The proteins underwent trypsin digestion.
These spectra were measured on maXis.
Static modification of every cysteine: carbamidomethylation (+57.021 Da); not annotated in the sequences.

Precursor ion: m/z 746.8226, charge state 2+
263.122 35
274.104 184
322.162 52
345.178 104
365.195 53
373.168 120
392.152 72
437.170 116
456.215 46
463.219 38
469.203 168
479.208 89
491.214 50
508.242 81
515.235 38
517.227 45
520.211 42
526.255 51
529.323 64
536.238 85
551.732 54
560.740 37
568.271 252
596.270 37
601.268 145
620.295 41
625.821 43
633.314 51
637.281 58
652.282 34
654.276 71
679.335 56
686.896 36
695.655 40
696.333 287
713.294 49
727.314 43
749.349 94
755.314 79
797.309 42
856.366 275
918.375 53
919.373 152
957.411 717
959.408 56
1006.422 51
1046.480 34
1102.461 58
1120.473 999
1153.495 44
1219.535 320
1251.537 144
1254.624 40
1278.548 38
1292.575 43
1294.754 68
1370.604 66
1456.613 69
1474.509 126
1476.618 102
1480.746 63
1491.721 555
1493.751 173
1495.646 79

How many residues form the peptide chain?
Residue count: 13.

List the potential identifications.
SGEVYTCQVEHPS (prob. 99%)

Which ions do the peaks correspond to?
274.10: b3, 345.18: a4, 373.17: b4, 469.20: y4, 479.21: y8^2, 508.24: a5, 536.24: b5, 551.73: y9-H2O^2, 560.74: y9^2, 568.27: y5, 601.27: y10-H2O^2, 637.28: b6, 696.33: y6, 797.31: b7, 856.37: y7, 957.41: y8, 1006.42: b9-H2O, 1102.46: y9-H2O, 1120.47: y9, 1153.50: b10, 1219.54: y10